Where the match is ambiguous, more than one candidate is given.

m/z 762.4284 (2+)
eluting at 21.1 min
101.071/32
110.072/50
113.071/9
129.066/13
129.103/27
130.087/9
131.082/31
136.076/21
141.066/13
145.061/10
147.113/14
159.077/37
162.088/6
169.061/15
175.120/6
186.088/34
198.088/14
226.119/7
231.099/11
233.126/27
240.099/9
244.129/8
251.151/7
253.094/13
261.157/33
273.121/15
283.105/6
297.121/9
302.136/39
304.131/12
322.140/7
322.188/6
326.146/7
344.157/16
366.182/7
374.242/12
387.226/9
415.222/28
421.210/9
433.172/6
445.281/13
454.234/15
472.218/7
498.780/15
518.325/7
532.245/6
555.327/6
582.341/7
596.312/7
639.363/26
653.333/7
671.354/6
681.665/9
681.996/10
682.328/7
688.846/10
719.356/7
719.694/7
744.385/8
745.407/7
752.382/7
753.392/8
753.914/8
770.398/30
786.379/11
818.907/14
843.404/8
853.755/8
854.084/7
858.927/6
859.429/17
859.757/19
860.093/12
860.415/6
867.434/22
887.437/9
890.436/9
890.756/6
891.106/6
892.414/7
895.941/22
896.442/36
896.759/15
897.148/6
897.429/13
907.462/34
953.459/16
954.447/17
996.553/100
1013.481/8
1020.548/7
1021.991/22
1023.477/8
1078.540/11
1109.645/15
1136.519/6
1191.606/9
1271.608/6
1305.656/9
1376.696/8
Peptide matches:
- TEALLPKEEQIPR [90%]
Modifications: none; Chemical formula: C67H114N18O22; Explained intensity: 20%; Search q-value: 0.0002; Taxon: Nitratidesulfovibrio vulgaris; Stretches of unproven order: T1-E2, P6-P12
Peak assignments:
- y(8), 996.55
- b(3), 302.14
- immonium Q, 101.07
- b(4), 415.22
- y(8)++, 498.78
- y(9), 1109.65
- b(2), 231.10
- a(4), 387.23
- y(6)-H2O, 753.39
- p-NH3++, 753.91
- y(9)++, 555.33
- y(1), 175.12

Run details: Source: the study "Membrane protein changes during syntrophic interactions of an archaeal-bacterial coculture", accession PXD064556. Organisms in this study: Nitratidesulfovibrio vulgaris str. Hildenborough and Methanococcus maripaludis S2. Sample conditions: material: whole cells; medium: CCMA medium, anaerobic, 37 °C; time: stationary phase. The enzyme used for digestion was trypsin. The fragmentation method was HCD, and the measurements were made on Orbitrap Exploris 480.